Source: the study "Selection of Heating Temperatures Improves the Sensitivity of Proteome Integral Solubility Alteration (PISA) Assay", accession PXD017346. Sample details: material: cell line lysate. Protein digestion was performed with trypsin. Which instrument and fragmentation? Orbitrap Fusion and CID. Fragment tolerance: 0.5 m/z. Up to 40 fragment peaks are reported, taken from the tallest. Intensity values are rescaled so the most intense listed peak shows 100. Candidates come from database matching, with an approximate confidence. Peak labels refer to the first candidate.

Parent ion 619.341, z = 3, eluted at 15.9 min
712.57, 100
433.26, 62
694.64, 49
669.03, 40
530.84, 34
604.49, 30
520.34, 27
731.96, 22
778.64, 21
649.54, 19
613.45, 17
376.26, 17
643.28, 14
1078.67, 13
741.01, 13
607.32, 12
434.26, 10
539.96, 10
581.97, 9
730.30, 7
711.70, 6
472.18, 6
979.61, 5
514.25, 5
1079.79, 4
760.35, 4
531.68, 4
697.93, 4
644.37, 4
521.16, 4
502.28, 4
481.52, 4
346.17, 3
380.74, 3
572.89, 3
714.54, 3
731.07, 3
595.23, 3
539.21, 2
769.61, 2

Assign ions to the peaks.
376.26 = y1 | 433.26 = y2 | 434.26 = y2 isotope | 481.52 = b7-H2O^2 | 520.34 = y3 | 521.16 = y3 isotope | 530.84 = b8-H2O^2 | 539.96 = b8^2 | 572.89 = y9-H2O^2 | 581.97 = y9^2 | 604.49 = b9^2 | 613.45 = prec-H2O^3 | 649.54 = y4 | 669.03 = b10^2 | 694.64 = b4 | 712.57 = b11^2 | 731.96 = b12-H2O^2 | 741.01 = b12^2 | 778.64 = y5 | 979.61 = b7 | 1078.67 = b8 | 1079.79 = b8 isotope

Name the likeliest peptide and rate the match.
(+229.16)-YTSIPTSVEESGK(+229.16)
Confidence: 99%

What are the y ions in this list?
y1, y2, y3, y4, y5 and y9.

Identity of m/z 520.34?
The peak at m/z 520.34 is the ion y3, which here means the last 3 residues (SGK), charge 1+.

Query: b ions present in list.
b4, b7, b8, b9, b10, b11 and b12.